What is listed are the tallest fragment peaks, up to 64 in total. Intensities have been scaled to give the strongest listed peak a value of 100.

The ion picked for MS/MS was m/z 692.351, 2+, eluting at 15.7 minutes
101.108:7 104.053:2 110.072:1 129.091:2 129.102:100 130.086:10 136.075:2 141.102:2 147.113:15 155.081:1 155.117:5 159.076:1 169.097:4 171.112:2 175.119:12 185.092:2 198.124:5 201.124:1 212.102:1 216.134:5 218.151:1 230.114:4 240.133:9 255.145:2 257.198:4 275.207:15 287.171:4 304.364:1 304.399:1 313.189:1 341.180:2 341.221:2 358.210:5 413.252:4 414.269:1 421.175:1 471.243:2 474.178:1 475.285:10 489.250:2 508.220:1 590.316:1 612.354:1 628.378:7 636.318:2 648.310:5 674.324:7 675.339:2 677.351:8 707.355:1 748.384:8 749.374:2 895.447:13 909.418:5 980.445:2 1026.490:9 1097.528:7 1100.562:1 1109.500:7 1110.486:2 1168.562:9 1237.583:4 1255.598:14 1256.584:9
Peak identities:
147.113,y1
275.207,y2
475.285,y4
590.316,y5
677.351,y6
748.384,y7
895.447,y8
1026.490,y9
1097.528,y10
1168.562,y11
1255.598,y12
216.134,b2
287.171,b3
358.210,b4
489.250,b5
636.318,b6
707.355,b7
909.418,b9
980.445,b10
1109.500,b11
1237.583,b12
129.102,y1-H2O
130.086,y1-NH3
257.198,y2-H2O
198.124,b2-H2O
341.180,b4-NH3
471.243,b5-H2O
101.108,a1
159.076,internal SA
212.102,internal SAA-H2O
230.114,internal SAA
421.175,internal FASD
104.053,imm. M
Candidate: KSAAMFASDAEKK
Chance of being right: 0.99
Mods: none
Elemental formula: C59H98N16O20S
Calculated monoisotopic mass: 1382.6864 Da
From protein: 60S ribosomal protein L6 (PCOR1329_LOCUS73465, A0ABN9X559)
Location: 184-196
Stretches of unproven order: none

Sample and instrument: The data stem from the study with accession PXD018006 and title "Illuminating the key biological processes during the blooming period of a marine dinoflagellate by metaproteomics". Sample source (organism): Prorocentrum donghaiense. Enzymatic digestion was performed using trypsin. Setup: Q Exactive HF, HCD.